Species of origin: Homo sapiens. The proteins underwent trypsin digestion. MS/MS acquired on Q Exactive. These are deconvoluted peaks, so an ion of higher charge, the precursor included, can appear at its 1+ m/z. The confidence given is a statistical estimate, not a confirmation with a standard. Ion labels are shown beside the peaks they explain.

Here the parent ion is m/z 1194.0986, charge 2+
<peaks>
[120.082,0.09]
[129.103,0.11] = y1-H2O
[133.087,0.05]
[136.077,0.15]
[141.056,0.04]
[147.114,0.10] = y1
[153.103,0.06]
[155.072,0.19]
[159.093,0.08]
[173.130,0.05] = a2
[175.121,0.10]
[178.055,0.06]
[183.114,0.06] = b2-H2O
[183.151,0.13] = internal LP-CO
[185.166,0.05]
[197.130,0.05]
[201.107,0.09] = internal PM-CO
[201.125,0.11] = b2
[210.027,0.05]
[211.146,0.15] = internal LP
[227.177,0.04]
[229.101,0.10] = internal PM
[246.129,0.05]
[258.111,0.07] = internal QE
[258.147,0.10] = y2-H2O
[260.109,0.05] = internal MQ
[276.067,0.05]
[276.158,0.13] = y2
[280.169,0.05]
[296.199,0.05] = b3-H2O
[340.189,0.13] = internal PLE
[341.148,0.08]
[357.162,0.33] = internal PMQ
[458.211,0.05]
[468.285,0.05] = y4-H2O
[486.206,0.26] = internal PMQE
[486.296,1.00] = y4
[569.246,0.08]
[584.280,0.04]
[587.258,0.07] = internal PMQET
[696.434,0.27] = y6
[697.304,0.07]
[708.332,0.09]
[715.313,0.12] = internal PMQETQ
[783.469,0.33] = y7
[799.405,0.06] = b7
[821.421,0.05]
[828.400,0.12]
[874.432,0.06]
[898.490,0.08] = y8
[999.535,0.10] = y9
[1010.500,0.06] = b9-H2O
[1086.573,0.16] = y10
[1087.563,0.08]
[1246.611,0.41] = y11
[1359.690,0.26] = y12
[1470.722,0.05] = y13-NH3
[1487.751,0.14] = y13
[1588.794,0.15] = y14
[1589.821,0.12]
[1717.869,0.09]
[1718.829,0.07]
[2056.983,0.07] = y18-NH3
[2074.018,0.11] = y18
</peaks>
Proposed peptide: LSLPMQETQLC[Carbamidomethyl]STDSPLPLEK, 99%
Monoisotopic mass: 2386.1760 Da
Precursor error: +2.8 ppm
Organism: Homo sapiens
Order not fixed by the main ion series: L1-S2, P4-E7, P16-L17, P18-L19